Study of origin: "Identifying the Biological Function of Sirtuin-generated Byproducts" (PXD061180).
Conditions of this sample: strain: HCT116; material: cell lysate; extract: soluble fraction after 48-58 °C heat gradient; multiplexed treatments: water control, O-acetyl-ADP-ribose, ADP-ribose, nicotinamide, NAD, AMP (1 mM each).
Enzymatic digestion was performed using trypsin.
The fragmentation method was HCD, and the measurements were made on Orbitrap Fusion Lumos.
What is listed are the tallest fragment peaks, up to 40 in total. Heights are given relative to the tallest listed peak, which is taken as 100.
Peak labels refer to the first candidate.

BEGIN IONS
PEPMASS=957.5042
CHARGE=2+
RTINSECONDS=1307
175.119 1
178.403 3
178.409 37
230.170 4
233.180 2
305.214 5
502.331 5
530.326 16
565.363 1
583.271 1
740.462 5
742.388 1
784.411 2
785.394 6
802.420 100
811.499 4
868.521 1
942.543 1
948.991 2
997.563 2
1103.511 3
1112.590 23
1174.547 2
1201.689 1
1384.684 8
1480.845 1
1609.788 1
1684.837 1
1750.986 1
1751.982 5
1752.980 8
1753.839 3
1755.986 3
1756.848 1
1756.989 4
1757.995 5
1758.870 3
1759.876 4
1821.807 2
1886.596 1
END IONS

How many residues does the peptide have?
15 amino acid residues.

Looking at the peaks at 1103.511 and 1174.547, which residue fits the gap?
Difference 71.036, in line with alanine (A) (residue mass 71.037).

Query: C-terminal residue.
Arginine, symbol R.

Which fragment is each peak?
y1 +R (175.119) | y7 (802.420) | y10 +GED (1103.511) | y11 +A (1174.547) | y13 +PL (1384.684) | b2 +[TMTpro]-PQ (530.326) | b4 +PL (740.462) | b5 +A (811.499) | b6 +G (868.521) | b7 +E (997.563) | b8 +D (1112.590) | y7-NH3 (785.394) | a2 (502.331) | precursor-NH3++ (948.991) | internal PLAGED (583.271) | tag ion (305.214)

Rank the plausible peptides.
[TMTpro]-PQPLAGEDPPAYQAR
Assignment confidence: almost certain
Close rivals: none in contention

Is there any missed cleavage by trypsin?
It has none.

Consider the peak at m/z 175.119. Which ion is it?
What appears at m/z 175.119 is y1, namely the last residue (R), charge 1+.